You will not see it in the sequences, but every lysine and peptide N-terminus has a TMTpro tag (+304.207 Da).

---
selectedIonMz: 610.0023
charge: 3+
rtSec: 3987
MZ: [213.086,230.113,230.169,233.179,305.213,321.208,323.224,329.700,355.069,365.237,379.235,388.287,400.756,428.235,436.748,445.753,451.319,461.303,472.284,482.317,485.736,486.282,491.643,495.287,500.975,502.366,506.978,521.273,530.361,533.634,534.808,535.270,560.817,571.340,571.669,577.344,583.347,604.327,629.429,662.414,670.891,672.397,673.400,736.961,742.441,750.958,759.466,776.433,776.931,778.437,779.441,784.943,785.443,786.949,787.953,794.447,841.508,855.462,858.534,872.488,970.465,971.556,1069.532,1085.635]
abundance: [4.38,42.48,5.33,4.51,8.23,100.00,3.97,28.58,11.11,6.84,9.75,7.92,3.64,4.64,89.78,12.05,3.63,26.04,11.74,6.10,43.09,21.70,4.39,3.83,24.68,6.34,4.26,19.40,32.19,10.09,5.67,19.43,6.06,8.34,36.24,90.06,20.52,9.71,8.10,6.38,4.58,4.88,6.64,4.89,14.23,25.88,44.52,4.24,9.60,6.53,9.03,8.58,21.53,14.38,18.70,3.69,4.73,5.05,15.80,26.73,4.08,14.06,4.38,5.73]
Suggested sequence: RAGS(ph)VDVPKPN
Estimated probability: 0.99
Mods: phosphorylation on S4
Molecular formula: C64[13C]14H133N18[15N]4O25P
Mass error: -2.7 ppm
Explained intensity: 55%
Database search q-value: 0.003
Peptide ends: one end was not made by the enzyme
Identified fragments: 213.086 y2-17, 230.113 y2, 305.213 cleaved tag, 329.700 b4-98^2+, 379.235 b5-98^2+, 436.748 b6-98^2+, 485.736 b6^2+, 486.282 b7-98^2+, 502.366 PK-28 internal, 530.361 PK internal, 534.808 b8-98^2+, 535.270 b7^2+, 577.344 precursor-98^3+, 604.327 precursor-17^3+, 629.429 VPK internal, 662.414 y3, 742.441 y4-17, 750.958 b9-98^2+, 759.466 y4, 841.508 y5-17, 858.534 y5, 872.488 b6-98, 970.465 b6, 971.556 b7-98, 1069.532 b7

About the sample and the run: Recorded for this sample: fraction: 1. Proteins were cut into peptides with trypsin. MS2 fragmentation method: HCD.